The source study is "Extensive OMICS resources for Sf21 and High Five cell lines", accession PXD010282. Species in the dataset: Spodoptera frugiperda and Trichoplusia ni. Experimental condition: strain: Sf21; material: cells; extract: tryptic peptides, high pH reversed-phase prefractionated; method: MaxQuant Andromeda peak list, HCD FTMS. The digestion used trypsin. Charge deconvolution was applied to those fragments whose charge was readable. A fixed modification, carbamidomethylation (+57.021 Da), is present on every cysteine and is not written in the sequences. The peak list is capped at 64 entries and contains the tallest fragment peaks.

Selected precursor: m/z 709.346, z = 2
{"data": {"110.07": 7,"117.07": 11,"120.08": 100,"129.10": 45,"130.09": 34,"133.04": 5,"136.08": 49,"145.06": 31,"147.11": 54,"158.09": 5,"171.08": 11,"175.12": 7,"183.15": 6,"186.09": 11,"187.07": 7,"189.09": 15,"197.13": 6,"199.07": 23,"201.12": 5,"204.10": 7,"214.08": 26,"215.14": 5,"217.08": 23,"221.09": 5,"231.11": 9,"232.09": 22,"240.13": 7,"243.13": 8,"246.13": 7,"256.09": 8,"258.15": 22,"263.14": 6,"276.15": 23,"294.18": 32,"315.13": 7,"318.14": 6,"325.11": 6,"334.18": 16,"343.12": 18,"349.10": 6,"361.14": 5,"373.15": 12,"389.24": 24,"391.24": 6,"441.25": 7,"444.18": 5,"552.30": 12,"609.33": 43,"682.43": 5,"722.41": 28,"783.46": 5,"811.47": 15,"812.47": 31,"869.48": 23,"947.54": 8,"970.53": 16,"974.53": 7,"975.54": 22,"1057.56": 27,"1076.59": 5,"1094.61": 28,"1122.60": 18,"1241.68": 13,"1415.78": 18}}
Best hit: SGSESTFLGYLEK
Probability correct: 0.99
Other possibilities: none close
Molecular formula: C63H96N14O23; Share of listed intensity explained: 67%; Cleavages seen: 11 of 12; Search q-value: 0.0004; Observed mass: 1416.677 Da; Residues the ladder does not order: S1-G2
Marked peaks: 147.11 is y1, 276.15 is y2, 389.24 is y3, 552.30 is y4, 609.33 is y5, 722.41 is y6, 869.48 is y7, 970.53 is y8, 1057.56 is y9, 145.06 is b2, 232.09 is b3, 361.14 is b4, 129.10 is y1-18, 130.09 is y1-17, 258.15 is y2-18, 214.08 is b3-18, 343.12 is b4-18, 117.07 is a2, 204.10 is a3, 171.08 is int(ST-18), 189.09 is int(ST), 199.07 is int(SE-18), 215.14 is int(LE-28), 217.08 is int(SE), 221.09 is int(GY), 243.13 is int(LE), 334.18 is int(LGY), 120.08 is F immonium, 136.08 is Y immonium